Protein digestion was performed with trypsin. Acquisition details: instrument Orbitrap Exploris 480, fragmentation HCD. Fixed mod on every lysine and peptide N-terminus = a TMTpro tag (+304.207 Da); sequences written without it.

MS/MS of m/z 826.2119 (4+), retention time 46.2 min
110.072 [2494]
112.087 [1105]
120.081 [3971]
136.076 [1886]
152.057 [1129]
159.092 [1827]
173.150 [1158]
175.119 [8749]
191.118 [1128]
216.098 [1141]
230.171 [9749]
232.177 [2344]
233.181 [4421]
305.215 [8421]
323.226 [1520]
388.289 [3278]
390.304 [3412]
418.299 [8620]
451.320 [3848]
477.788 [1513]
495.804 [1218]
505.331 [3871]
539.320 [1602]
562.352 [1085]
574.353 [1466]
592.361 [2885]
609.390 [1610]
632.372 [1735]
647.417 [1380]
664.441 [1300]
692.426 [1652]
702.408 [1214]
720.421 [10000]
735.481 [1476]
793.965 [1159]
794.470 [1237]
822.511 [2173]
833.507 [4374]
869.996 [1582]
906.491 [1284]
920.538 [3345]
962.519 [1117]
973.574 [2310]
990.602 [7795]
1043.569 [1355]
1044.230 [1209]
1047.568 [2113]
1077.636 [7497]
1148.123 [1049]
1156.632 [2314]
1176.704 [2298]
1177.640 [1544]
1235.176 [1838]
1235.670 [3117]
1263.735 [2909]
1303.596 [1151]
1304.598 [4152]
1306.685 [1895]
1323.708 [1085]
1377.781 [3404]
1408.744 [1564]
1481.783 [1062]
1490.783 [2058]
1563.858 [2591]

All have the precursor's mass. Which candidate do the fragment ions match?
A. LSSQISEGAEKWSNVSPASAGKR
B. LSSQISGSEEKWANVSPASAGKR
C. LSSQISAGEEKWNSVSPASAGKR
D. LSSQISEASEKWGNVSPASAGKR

Candidate C, LSSQISAGEEKWNSVSPASAGKR. Series b and y, matched ions: 22 for A, 17 for B, 24 for C and 17 for D.

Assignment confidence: secure
Fragment matches: 175.119 [y(1) +R], 664.441 [y(3) +GK], 735.481 [y(4) +A], 822.511 [y(5) +S], 990.602 [y(7) +PA], 495.804 [y(7)++], 1077.636 [y(8) +S], 539.320 [y(8)++], 1176.704 [y(9) +V], 1263.735 [y(10) +S], 632.372 [y(10)++], 1377.781 [y(11) +N], 1563.858 [y(12) +W], 1235.176 [y(18)++], 418.299 [b(1) +L], 505.331 [b(2) +S], 592.361 [b(3) +S], 720.421 [b(4) +Q], 833.507 [b(5) +I], 920.538 [b(6) +S], 1177.640 [b(9) +AGE], 1306.685 [b(10) +E], 869.996 [b(11)++ +K], 1156.632 [b(16)++], 647.417 [y(3)-NH3], 574.353 [b(3)-H2O], 702.408 [b(4)-H2O], 390.304 [a(1)], 692.426 [a(4)], 216.098 [int SQ], 562.352 [int EK], 112.087 [immonium R-NH3], 159.092 [immonium W], 305.215 [cleaved tag], 1235.670 [y(18)++ iso1]